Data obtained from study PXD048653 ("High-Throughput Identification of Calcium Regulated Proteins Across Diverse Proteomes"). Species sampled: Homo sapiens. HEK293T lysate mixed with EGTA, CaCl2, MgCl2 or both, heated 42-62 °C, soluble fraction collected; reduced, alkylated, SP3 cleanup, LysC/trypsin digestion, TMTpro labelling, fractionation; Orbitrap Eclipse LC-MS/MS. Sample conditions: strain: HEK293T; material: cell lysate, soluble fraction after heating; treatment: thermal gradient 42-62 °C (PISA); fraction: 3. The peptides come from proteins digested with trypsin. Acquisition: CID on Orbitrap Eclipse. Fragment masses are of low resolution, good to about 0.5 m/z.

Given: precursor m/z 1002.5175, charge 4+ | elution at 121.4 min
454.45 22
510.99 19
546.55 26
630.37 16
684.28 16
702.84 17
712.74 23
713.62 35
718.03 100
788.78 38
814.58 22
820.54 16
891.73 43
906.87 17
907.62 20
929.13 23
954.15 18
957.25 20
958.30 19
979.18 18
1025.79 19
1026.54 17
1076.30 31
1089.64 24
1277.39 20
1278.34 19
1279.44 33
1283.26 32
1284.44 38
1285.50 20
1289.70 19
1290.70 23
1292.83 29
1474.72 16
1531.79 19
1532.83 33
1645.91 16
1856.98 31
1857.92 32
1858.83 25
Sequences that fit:
1. (tmtpro)-K(tmtpro)AVLASMDNENMHTPDIGGQGTTSEAIQDVIR | 0.99
Theoretical neutral mass: 4006.0385 Da
Error: +0.6 ppm
Share of listed intensity explained: 49%
Backbone bonds with an ion: 14 of 31
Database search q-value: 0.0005
Species: Homo sapiens
Ions assigned: 630.37 -> y5, 814.58 -> y7 +AI, 1289.70 -> y12, 1474.72 -> y14 +GQ, 1531.79 -> y15 +G, 1856.98 -> y18 +PDI, 929.13 -> y18^2, 907.62 -> b3 +(tmtpro)-K(tmtpro)AV, 454.45 -> b3^2, 510.99 -> b4^2 +L, 546.55 -> b5^2 +A, 891.73 -> b11^2, 957.25 -> b12^2 +M, 1025.79 -> b13^2 +H, 1076.30 -> b14^2 +T, 788.78 -> b16^3 +PD, 906.87 -> b20^3, 1532.83 -> b24^2, 1283.26 -> y24-H2O^2, 1857.92 -> y18 iso1